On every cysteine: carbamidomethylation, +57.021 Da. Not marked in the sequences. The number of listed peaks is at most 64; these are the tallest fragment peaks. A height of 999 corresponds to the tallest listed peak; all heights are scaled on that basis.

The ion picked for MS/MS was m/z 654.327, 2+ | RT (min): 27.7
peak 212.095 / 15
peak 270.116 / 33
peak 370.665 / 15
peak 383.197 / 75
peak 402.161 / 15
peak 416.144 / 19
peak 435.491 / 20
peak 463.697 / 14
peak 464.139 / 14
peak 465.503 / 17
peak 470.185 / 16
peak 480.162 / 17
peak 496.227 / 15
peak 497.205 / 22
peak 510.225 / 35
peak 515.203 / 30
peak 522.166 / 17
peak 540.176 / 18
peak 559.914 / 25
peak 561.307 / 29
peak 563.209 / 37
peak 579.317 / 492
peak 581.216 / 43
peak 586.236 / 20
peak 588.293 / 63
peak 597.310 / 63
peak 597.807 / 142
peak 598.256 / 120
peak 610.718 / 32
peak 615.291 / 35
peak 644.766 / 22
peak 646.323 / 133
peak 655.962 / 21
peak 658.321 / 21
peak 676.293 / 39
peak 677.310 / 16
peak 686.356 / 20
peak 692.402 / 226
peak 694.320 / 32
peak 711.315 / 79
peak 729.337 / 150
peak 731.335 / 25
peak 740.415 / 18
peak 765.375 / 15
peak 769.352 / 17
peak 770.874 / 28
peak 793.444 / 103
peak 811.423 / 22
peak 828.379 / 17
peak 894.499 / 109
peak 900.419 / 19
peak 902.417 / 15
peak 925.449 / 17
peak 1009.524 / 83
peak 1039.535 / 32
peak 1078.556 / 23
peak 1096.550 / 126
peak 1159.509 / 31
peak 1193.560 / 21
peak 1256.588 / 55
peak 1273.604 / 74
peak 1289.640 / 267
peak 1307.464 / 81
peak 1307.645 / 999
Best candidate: NPSDTTIPVIGGH (99%)
PTMs: none
Formula: C56H90N16O20
Intensity explained: 61%
Backbone bonds with an ion: 9 of 12
Species: Periconia digitata
Peptide ends: one end was not made by the enzyme
Order not fixed by the main ion series: P8-V9, G11-H13
Peak identities: y3+ at 270.116; y4+ at 383.197; b5+ at 515.203; y6+ at 579.317; y12-H2O++ at 588.293; y12++ at 597.310; internal PSDTTI at 615.291; y7+ at 692.402; b7-H2O+ at 711.315; b7+ at 729.337; y8+ at 793.444; y9+ at 894.499; b9+ at 925.449; y10+ at 1009.524; y11-H2O+ at 1078.556; y11+ at 1096.550; precursor+ at 1307.645

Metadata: This sample is of Periconia digitata origin. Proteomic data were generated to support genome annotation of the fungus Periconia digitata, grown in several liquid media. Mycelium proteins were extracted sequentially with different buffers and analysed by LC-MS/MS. Recorded for this sample: strain: Y3 (CNCM I-4278); material: mycelium. The sample was digested using trypsin. Acquired on timsTOF Pro.